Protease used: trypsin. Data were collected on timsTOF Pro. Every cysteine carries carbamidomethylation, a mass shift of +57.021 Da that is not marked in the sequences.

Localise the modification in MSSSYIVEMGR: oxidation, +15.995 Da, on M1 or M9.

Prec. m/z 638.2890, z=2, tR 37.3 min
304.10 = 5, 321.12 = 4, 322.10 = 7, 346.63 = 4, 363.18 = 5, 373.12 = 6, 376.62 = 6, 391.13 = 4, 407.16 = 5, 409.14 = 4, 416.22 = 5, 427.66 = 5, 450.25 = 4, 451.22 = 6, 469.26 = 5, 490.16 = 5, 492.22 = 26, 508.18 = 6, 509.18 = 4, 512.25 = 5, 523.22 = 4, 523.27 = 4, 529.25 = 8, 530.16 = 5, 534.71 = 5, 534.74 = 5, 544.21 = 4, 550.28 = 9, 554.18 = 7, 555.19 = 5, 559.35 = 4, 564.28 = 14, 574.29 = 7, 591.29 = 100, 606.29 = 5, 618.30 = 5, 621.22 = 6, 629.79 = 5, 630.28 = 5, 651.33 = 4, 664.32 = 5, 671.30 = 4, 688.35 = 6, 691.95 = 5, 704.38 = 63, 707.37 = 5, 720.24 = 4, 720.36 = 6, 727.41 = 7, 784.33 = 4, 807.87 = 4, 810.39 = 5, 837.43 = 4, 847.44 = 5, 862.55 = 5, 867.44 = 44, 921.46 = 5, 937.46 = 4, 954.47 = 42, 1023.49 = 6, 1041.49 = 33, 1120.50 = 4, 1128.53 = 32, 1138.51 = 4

The signal assigned to y(5) at 591.29, y(6) at 704.38 and y(7) at 867.44 is compatible with M1 and not with M9. The modified site is M1, giving M(ox)SSSYIVEMGR.

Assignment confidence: very high, 99%
Interpreted peaks: 591.29 -> y(5) | 704.38 -> y(6) | 867.44 -> y(7) | 954.47 -> y(8) | 1041.49 -> y(9) | 1128.53 -> y(10) | 492.22 -> y(4) | 322.10 -> b(3) | 554.18 -> b(5)-H2O | 451.22 -> internal SSYI | 1023.49 -> y(9)-H2O | 363.18 -> y(3) | 304.10 -> b(3)-H2O | 606.29 -> precursor-CH4SO++ | 512.25 -> y(9)-H2O++ | 409.14 -> b(4) | 391.13 -> b(4)-H2O